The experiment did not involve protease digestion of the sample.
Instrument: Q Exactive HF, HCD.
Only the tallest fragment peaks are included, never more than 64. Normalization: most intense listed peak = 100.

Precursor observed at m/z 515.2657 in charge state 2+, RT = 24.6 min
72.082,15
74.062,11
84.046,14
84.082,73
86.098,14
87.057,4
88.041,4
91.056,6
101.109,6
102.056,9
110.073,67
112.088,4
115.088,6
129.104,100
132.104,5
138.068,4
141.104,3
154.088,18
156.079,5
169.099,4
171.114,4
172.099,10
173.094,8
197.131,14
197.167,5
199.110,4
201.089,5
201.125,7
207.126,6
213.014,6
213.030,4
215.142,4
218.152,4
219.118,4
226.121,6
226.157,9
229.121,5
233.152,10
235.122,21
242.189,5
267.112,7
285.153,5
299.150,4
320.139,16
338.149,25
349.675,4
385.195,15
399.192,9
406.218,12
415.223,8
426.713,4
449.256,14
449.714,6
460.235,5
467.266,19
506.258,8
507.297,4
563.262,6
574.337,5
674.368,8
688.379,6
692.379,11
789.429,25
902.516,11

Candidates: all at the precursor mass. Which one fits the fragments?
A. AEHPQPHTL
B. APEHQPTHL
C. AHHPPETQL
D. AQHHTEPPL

Candidate A. The matched b and y ions number 10 for A, 5 for B, 2 for C and 2 for D.

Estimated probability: 99%
Annotation: immonium T (74.062) | immonium E-H2O (84.046) | immonium L/I (86.098) | immonium E (102.056) | immonium H (110.073) | y1 (132.104) | a2 (173.094) | b2 (201.089) | y2-H2O (215.142) | y2 (233.152) | b3-H2O (320.139) | b3 (338.149) | b7++ (399.192) | y7-H2O++ (406.218) | y7++ (415.223) | y4-H2O (449.256) | b8++ (449.714) | internal HPQP (460.235) | y4 (467.266) | precursor-H2O++ (506.258) | b5 (563.262) | y6-H2O (674.368) | y6 (692.379)